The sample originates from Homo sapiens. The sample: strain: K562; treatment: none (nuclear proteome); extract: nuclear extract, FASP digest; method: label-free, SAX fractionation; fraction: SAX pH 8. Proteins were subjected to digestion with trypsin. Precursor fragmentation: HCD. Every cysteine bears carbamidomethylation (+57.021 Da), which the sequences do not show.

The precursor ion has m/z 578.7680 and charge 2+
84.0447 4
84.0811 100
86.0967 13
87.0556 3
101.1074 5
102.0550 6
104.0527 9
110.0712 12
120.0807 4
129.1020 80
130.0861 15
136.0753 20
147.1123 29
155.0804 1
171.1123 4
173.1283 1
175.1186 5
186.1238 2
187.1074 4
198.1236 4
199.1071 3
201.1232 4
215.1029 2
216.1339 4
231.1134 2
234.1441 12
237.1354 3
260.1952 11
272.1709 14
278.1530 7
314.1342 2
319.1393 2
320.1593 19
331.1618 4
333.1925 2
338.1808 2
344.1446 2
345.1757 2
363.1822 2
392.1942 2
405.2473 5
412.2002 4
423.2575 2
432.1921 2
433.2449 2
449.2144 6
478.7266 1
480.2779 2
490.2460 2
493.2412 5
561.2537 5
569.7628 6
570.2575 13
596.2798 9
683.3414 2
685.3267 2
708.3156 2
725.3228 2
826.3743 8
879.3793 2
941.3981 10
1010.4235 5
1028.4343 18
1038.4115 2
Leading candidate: KSDTEFGNMK (almost certain, 99%)
Calculated mass: 1155.5230 Da
Intensity explained: 69%
Species: Homo sapiens
Observed mass: 1155.521 Da
Stretches of unproven order: none
What each peak is:
84.0447	immonium E-H2O
84.0811	immonium K-NH3
87.0556	immonium N
101.1074	a1
102.0550	immonium E
104.0527	immonium M
120.0807	immonium F
129.1020	y1-H2O
130.0861	y1-NH3
147.1123	y1
198.1236	b2-H2O
199.1071	b2-NH3
216.1339	b2
278.1530	y2
314.1342	b3-NH3
319.1393	FGN internal
331.1618	b3
392.1942	y3
432.1921	y4-NH3
449.2144	y4
561.2537	b5
569.7628	p-H2O^2+
570.2575	p-NH3^2+
596.2798	y5
708.3156	b6
725.3228	y6
826.3743	y7
879.3793	b8
941.3981	y8
1010.4235	b9
1028.4343	y9